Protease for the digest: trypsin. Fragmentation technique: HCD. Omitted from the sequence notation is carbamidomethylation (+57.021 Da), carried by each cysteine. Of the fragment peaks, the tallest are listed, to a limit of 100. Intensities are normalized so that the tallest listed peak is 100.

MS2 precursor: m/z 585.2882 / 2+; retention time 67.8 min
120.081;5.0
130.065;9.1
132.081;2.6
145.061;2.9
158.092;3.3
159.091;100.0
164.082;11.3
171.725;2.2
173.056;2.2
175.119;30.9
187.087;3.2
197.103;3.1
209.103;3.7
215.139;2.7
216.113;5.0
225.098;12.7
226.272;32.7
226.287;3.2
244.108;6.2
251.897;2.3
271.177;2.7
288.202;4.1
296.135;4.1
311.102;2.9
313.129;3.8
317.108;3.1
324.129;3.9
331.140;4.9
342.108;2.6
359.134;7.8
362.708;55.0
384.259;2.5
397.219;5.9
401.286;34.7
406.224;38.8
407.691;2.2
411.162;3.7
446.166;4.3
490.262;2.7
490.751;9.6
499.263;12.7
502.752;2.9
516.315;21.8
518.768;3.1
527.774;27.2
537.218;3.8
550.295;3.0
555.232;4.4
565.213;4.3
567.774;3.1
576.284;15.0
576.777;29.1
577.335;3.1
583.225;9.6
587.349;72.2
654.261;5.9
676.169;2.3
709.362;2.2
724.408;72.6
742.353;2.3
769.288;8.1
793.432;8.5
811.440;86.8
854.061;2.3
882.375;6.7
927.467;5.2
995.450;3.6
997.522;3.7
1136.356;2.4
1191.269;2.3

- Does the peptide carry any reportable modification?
  No modifications to list.

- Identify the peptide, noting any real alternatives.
  DGCIHEVALR
Conf.: almost certain, 98%

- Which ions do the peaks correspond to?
  145.061 -> a2; 158.092 -> y1-NH3; 173.056 -> b2; 175.119 -> y1; 271.177 -> y2-NH3; 288.202 -> y2; 331.140 -> internal-GCI; 362.708 -> y6 2+; 446.166 -> b4; 490.262 -> y8-H2O 2+; 490.751 -> y8-NH3 2+; 499.263 -> y8 2+; 518.768 -> y9-H2O 2+; 527.774 -> y9 2+; 555.232 -> a5; 565.213 -> b5-H2O; 576.284 -> precursor-H2O 2+; 576.777 -> precursor-NH3 2+; 583.225 -> b5; 587.349 -> y5; 724.408 -> y6; 882.375 -> b8; 995.450 -> b9; 997.522 -> y8

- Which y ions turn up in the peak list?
  y1, y2, y5, y6, y8 and y9.

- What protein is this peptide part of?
  Peroxin/Ferlin domain-containing protein (CHLRE_12g483500v5, A0A2K3D1L1, Chlamydomonas reinhardtii), residues 5058 to 5067.

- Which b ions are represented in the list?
  b2, b4, b5, b8 and b9.